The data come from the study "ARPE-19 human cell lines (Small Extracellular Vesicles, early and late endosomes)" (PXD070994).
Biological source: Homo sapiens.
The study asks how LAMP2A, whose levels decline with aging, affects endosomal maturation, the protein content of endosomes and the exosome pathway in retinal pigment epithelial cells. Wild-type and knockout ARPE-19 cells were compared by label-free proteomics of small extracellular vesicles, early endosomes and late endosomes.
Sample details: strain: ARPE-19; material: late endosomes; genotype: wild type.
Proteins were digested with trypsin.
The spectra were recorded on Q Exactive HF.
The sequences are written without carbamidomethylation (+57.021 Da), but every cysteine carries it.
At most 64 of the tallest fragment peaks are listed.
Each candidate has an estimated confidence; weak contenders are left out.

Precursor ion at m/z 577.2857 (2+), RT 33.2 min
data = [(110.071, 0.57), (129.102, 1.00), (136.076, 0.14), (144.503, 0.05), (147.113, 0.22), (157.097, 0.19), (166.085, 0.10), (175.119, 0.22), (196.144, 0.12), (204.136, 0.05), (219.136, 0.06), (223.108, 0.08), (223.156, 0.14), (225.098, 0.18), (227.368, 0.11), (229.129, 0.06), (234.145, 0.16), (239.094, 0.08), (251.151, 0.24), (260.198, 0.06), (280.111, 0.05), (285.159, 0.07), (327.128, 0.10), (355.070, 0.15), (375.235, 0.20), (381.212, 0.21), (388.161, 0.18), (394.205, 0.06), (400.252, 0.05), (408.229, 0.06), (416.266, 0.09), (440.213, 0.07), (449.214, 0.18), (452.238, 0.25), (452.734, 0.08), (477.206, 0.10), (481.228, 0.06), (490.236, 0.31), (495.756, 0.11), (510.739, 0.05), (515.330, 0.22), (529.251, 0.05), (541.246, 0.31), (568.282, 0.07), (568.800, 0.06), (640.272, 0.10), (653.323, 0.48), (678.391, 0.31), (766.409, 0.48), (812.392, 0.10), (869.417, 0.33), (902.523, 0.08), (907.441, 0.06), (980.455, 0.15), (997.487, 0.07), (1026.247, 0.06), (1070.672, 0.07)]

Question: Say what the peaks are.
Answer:
129.102	a2
869.417	y8
490.236	y9-H2O++
541.246	y4
147.113	y1
381.212	y3
157.097	b2
234.145	y2
980.455	y9-NH3
812.392	y7
285.159	b3
997.487	y9
568.282	prec-H2O++

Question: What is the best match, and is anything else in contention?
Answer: GVQGGTLCFSK [0.99]

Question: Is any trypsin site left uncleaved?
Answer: No.

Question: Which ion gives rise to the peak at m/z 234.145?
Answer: For m/z 234.145, the assignment is y2: the last 2 residues (SK), charge 1+.

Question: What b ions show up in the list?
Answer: b2 and b3.

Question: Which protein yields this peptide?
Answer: Ceramide glucosyltransferase (UGCG, Q16739), residues 336 to 346.